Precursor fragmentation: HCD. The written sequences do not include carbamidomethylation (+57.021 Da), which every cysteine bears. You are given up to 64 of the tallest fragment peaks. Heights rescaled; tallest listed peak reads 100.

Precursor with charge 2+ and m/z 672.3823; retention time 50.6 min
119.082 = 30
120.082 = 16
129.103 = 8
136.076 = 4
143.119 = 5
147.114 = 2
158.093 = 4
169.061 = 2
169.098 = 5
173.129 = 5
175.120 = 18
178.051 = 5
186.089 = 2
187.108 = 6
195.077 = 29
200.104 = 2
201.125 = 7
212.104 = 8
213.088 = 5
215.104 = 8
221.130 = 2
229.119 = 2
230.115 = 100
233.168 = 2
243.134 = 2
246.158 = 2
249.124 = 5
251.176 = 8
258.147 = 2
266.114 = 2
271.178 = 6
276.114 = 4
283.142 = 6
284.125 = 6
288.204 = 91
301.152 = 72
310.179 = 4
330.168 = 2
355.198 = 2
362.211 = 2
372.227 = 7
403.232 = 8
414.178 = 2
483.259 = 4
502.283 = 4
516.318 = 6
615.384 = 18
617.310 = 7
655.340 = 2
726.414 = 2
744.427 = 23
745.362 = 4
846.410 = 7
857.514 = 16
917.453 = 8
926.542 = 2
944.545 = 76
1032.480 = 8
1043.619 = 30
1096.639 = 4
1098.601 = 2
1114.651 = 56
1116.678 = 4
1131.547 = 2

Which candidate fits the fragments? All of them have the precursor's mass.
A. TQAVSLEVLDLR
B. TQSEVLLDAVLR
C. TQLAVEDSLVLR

A, i.e. TQAVSLEVLDLR. b and y ions with a match: 12 for A, 4 for B and 4 for C.

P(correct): 99%
Peak assignments: 158.093 y_1-NH3 | 169.098 int(VS-H2O) | 173.129 int(SL-CO) | 175.120 y_1 | 187.108 int(VS) | 200.104 int(QA) | 201.125 int(SL) | 212.104 b_2-H2O | 213.088 b_2-NH3 | 229.119 int(EV) | 230.115 b_2 | 243.134 int(LE) | 258.147 int(AVS) | 271.178 y_2-NH3 | 283.142 b_3-H2O | 284.125 b_3-NH3 | 288.204 y_2 | 301.152 b_3 | 330.168 int(SLE) | 403.232 y_3 | 516.318 y_4 | 615.384 y_5 | 726.414 y_6-H2O | 744.427 y_6 | 857.514 y_7 | 926.542 y_8-H2O | 944.545 y_8 | 1043.619 y_9 | 1096.639 y_10-H2O | 1114.651 y_10